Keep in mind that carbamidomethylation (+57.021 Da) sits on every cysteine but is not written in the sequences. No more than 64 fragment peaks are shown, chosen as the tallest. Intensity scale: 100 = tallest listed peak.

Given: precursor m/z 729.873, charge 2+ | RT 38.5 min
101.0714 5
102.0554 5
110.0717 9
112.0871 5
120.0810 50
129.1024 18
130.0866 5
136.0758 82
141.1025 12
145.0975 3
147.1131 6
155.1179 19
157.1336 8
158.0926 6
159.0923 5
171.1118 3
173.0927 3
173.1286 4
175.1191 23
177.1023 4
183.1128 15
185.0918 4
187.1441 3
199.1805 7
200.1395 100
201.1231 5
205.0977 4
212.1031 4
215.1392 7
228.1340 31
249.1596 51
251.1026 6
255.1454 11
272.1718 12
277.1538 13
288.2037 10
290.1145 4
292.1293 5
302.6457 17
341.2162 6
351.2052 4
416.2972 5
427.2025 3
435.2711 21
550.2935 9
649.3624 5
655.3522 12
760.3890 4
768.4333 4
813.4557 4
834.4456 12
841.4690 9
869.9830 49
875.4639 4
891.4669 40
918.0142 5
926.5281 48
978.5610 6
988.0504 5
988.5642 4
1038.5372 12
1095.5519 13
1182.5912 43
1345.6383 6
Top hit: IYSGFGGQVDFLR
Certainty: 0.99
Modified residues: none
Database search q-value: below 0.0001
Species: Echinococcus multilocularis
Precursor neutral mass: 1457.731 Da
Order not shown by the fragments: G7-Q8
Annotated peaks:
175.1191,y1+
288.2037,y2+
435.2711,y3+
550.2935,y4+
649.3624,y5+
834.4456,y7+
891.4669,y8+
1038.5372,y9+
1095.5519,y10+
1182.5912,y11+
1345.6383,y12+
277.1538,b2+
158.0926,y1-NH3+
760.3890,y6-NH3+
249.1596,a2+
177.1023,GF-CO internal
200.1395,QV-CO internal
205.0977,GF internal
228.1340,QV internal
251.1026,YS internal
292.1293,SGF internal
101.0714,Q immonium
112.0871,R-NH3 immonium
120.0810,F immonium
136.0758,Y immonium

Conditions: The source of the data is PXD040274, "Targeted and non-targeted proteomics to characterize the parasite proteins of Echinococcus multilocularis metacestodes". The sample was prepared from Echinococcus multilocularis. Sample details: material: metacestode vesicle tissue; method: nanoLC C18, Q Exactive, data-dependent label-free. Proteins were cut into peptides with trypsin. Precursor fragmentation: HCD.